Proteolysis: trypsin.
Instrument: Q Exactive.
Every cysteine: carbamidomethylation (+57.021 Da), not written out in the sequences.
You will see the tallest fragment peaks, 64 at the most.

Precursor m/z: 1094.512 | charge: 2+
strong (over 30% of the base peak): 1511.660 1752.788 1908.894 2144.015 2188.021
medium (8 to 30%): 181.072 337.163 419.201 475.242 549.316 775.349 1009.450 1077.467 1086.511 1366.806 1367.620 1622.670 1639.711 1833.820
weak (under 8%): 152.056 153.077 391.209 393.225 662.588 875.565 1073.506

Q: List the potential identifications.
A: [Carbamyl]-HVGVLQGSTQEAYANDNWR
Est. probability: 90%

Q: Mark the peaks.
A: 475.242 [y3]; 775.349 [y6]; 1009.450 [y8]; 1511.660 [y13]; 1639.711 [y14]; 1752.788 [y15]; 1908.894 [y17]; 181.072 [b1]; 337.163 [b3]; 549.316 [b5]; 1622.670 [y14-17]; 153.077 [a1]; 2188.021 [precursor]

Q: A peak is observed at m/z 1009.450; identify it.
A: That peak, m/z 1009.450, is y8: the last 8 residues (AYANDNWR), charge 1+.

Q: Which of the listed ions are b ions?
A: b1, b3 and b5.

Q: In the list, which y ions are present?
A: y3, y6, y8, y13, y14, y15 and y17.